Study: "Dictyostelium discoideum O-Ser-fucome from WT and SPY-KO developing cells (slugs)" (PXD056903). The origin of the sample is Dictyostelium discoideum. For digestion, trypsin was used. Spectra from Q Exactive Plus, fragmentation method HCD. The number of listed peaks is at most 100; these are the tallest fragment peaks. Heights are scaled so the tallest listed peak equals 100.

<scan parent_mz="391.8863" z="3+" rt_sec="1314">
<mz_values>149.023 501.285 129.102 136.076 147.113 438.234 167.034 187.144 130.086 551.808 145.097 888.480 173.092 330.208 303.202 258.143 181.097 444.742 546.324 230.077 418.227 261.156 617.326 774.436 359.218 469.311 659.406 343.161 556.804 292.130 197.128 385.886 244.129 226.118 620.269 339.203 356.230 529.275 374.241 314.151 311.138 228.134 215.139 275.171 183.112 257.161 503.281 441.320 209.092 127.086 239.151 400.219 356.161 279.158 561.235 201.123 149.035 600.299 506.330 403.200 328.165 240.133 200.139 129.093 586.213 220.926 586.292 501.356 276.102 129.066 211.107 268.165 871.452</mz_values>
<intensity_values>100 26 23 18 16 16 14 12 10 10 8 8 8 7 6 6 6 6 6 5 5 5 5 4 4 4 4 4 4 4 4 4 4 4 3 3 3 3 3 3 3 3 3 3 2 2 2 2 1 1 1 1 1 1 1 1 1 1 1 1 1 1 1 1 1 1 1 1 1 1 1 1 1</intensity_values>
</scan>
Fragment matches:
m/z 129.102: y1-H2O
m/z 130.086: y1-NH3
m/z 145.097: a2
m/z 147.113: y1
m/z 173.092: b2
m/z 268.165: b3-H2O
m/z 303.202: y3
m/z 330.208: y6++
m/z 343.161: IND internal
m/z 385.886: precursor-H2O+++
m/z 400.219: b4
m/z 418.227: y4
m/z 444.742: y8++
m/z 501.285: y9++
m/z 546.324: y5
m/z 551.808: y10++
m/z 659.406: y6
m/z 774.436: y7
m/z 871.452: b8
m/z 888.480: y8
Proposed peptide: ATINDIKDGVK
Estimated confidence: high
Mods: none | Formula: C50H88N14O18 | Precursor error: -2.6 ppm | Intensity explained: 36% | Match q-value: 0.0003 | Protein match: Reticulon-like protein (rtnlc, Q54CA6) | Protein positions: 72-82 | Organism: Dictyostelium discoideum | Neutral mass: 1172.637 Da